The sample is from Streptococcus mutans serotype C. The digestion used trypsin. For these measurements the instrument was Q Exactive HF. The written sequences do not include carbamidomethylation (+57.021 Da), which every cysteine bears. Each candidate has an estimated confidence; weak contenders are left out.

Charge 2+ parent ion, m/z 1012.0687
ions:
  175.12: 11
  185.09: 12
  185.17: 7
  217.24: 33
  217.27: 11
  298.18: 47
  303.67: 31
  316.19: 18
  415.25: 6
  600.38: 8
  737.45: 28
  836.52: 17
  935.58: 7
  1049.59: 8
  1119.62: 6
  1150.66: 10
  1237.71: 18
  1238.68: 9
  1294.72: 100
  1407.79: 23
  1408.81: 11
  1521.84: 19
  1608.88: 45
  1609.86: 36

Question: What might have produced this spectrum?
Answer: TTLVSNLGSTNVVHQALIR [confident]

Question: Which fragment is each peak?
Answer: 175.12 y1 | 185.09 b2-H2O | 298.18 b3-H2O | 316.19 b3 | 415.25 b4 | 600.38 y5 | 737.45 y6 | 836.52 y7 | 935.58 y8 | 1150.66 y10 | 1237.71 y11 | 1294.72 y12 | 1407.79 y13 | 1521.84 y14 | 1608.88 y15

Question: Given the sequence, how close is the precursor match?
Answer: Error in ppm: +0.3 (calculated m/z 1012.0684).

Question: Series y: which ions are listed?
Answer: y1, y5, y6, y7, y8, y10, y11, y12, y13, y14 and y15.